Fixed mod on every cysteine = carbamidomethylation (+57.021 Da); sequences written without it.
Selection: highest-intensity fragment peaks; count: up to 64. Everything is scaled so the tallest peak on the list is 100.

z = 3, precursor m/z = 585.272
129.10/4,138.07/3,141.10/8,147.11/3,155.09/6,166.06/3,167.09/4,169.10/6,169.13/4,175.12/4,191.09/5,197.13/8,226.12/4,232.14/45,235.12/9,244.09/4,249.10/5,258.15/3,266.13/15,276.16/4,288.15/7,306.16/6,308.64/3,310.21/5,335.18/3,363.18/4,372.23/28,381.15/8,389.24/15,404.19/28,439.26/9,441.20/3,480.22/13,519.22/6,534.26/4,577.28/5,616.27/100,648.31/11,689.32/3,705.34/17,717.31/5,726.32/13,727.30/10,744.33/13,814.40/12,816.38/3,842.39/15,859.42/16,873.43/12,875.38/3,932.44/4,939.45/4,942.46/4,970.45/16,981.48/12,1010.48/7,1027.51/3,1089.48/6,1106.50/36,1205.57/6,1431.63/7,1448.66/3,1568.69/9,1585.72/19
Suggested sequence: APHQDVPAGHQPDGDGR
Assignment confidence: 0.99
Modified residues: none
Molecular formula: C72H108N26O26
Monoisotopic mass: 1752.7928 Da
Explained intensity: 67%
Bonds covered: 11 of 16
Protein's organism: Streptomyces rimosus
Measured neutral mass: 1752.794 Da
Order not shown by the fragments: A1-P2, Q4-D5, P7-G9, G14-D15
Peak annotations: 141.10 = a2, 169.10 = b2, 169.13 = int(VP-CO), 175.12 = y1, 197.13 = int(VP), 226.12 = int(QP), 232.14 = y2, 235.12 = int(PH), 244.09 = int(QD), 266.13 = int(HQ), 288.15 = b3-H2O, 306.16 = b3, 308.64 = y6 2+, 363.18 = int(PHQ), 381.15 = int(HQD), 404.19 = y4, 441.20 = y8 2+, 480.22 = int(HQDV), 519.22 = y5, 577.28 = int(PHQDV), 616.27 = y6, 648.31 = b6, 726.32 = y7-H2O, 727.30 = y7-NH3, 744.33 = y7, 873.43 = b9, 1010.48 = b10, 1089.48 = y11-NH3, 1106.50 = y11, 1205.57 = y12, 1431.63 = y14-NH3, 1448.66 = y14, 1568.69 = y15-NH3, 1585.72 = y15

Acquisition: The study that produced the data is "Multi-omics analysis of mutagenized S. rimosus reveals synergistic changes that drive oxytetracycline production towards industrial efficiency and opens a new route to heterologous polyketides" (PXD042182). The sample under study is from Streptomyces rimosus subsp. rimosus. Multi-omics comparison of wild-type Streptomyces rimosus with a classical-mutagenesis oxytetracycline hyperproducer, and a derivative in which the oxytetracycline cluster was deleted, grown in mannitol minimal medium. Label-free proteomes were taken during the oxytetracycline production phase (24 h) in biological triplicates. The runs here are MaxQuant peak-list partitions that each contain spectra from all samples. Recorded for this sample: material: cells. Enzyme: trypsin. The measurements were made on Q Exactive HF. The software merged each recognised isotope cluster into one peak at charge 1.